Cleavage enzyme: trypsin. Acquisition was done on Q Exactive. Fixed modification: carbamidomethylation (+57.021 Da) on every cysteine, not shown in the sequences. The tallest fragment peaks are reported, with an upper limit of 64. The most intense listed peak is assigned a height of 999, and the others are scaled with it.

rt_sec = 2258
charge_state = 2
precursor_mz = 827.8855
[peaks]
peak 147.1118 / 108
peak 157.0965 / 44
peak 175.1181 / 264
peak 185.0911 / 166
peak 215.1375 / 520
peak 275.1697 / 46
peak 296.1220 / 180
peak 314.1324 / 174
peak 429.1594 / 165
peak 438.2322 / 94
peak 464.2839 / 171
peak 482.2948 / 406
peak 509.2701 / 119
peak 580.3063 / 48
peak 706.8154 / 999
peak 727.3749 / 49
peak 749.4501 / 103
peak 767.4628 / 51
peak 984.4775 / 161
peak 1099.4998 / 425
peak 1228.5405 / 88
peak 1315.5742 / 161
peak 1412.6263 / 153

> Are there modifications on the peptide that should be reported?
Nope.

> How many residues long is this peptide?
Its length is 14 residues.

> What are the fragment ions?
{"y1 +K": 147.11, "y2 +Q": 275.17, "y3 +Y": 438.23, "y4 +A": 509.27, "y5 +A": 580.31, "y6 +F": 727.37, "y8 +EQ": 984.48, "y9 +D": 1099.50, "y10 +E": 1228.54, "y11 +S": 1315.57, "y12 +P": 1412.63, "y12^2": 706.82, "a2": 215.14, "internal-PS-CO": 157.10, "internal-PS": 185.09, "internal-PSE-H2O": 296.12, "internal-PSE": 314.13, "internal-PSED": 429.16}

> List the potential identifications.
{"ELPSEDEQFAAYQK": "99%"}

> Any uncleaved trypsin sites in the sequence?
No missed sites.

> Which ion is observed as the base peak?
m/z 706.8154 = y12^2; the last 12 residues (PSEDEQFAAYQK), charge 2+.

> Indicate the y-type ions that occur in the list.
y1, y2, y3, y4, y5, y6, y8, y9, y10, y11 and y12.